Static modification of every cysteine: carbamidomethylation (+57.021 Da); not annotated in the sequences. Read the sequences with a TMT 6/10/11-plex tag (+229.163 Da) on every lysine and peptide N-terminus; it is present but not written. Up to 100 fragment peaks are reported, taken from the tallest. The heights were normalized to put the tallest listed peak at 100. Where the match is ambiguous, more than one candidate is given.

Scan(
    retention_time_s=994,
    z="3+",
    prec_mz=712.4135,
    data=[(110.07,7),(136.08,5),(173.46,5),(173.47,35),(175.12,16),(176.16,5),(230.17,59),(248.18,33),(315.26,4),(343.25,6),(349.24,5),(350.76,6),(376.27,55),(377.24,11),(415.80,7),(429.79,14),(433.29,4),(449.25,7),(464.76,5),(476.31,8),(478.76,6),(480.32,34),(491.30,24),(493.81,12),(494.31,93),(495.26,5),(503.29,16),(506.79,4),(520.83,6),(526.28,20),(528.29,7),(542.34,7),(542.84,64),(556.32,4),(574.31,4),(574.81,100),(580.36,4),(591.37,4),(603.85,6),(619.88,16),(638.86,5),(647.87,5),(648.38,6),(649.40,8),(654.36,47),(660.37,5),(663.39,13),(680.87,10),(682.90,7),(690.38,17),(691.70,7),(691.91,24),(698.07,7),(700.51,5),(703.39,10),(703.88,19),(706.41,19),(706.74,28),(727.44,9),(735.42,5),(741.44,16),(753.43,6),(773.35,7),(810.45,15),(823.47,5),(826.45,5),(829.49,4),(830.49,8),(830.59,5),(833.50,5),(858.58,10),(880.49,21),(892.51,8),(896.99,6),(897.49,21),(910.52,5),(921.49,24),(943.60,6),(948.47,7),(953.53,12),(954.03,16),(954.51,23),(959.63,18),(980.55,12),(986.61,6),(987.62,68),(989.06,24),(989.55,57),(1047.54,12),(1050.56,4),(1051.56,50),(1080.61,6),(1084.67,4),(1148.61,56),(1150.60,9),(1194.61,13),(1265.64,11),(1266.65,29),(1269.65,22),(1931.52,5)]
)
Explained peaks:
  376.27 y1+
  491.30 y2+
  654.36 y3+
  753.43 y4+
  810.45 y5+
  897.49 y6+
  449.25 y6++
  954.51 y7+
  1051.56 y8+
  526.28 y8++
  1148.61 y9+
  574.81 y9++
  896.99 y13++
  343.25 b1+
  700.51 b2+
  350.76 b2++
  858.58 b4+
  429.79 b4++
  987.62 b5+
  494.31 b5++
  1084.67 b6+
  542.84 b6++
  591.37 b7++
  619.88 b8++
  663.39 b9++
  691.91 b10++
  741.44 b11++
  880.49 b13++
  735.42 y4-H2O+
  682.90 b10-H2O++
  315.26 a1+
  830.59 a4+
  959.63 a5+
  706.41 precursor-H2O+++
  706.74 precursor-NH3+++
  495.26 int(PPGSGV)
  136.08 immonium Y
  230.17 whole tag
Putative peptide: LKGTEPPGSGVYDK
Assignment confidence: firm, 99%
Mods: only the fixed ones | Elemental formula: C88[13C]12H162N19[15N]3O28 | Precursor mass error: -2.6 ppm | Bonds covered: 12 of 13 | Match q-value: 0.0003 | Protein match: Peptide-methionine (R)-S-oxide reductase (CTHT_0044150, G0S911) | Order not fixed by the main ion series: G3-T4
Probable second peptide in the scan: FVTASADQTVR (2+), giving y1+ 175.12, b2+ 476.31, y4+ 503.29, b7+ 921.49, y9+ 948.47, y10+ 1047.54

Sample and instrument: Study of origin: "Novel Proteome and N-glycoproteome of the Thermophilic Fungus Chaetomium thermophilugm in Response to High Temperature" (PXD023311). The origin of the sample is Thermochaetoides thermophila. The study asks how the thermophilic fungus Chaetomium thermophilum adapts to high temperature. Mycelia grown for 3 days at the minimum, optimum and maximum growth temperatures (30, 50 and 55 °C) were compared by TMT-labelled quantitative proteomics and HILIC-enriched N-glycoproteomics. The sample: strain: CGMCC 3.17990; material: mycelium; medium: CCM medium; time: 3 days growth; temperature: 30, 50 and 55 °C mixed in one TMT set; fraction: 7. Digestion of the proteins employed trypsin. How were the spectra acquired? On Q Exactive Plus, using HCD.